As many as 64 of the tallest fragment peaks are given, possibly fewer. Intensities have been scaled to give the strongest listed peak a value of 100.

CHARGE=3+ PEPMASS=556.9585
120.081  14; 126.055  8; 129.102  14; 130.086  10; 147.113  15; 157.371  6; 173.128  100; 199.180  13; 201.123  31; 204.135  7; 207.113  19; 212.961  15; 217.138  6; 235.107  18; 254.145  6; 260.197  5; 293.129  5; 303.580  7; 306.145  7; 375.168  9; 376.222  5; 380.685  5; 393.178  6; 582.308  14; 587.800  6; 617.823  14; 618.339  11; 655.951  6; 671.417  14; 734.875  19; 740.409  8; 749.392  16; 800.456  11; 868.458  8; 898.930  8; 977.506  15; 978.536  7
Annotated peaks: y1 +K at 147.113 | y2 +G at 204.135 | y4 +AT at 376.222 | y7 +MNK at 749.392 | y9 +DL at 977.506 | y11²⁺ +SV at 582.308 | y12²⁺ +A at 617.823 | y14²⁺ +SF at 734.875 | b2 +SL at 201.123 | y1-H2O at 129.102 | y1-NH3 at 130.086 | a2 at 173.128 | internal SF-CO at 207.113 | internal SF at 235.107 | internal SFA at 306.145 | internal SFAS at 393.178 | Imm-F at 120.081
Candidate: SLSFASVDLMNKATGK
Certainty: almost certain
Modifications: none
Molecular formula: C72H121N19O24S
Calculated mass: 1667.8553 Da
Mass error: -0.9 ppm
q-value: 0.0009
Protein match: Acyl-coenzyme A thioesterase 13 (ACOT13, F6QGE6)
Measured neutral mass: 1667.854 Da
Order not shown by the fragments: S1-L2, S3-F4, S6-V7, D8-L9, M10-K12, A13-T14

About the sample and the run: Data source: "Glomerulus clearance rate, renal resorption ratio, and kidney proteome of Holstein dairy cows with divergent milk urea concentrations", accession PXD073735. The sample was sourced from Bos taurus. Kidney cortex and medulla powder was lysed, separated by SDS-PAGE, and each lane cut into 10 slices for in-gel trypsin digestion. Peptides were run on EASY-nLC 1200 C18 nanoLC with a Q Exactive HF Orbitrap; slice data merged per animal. Digest: trypsin. Measured on Q Exactive HF.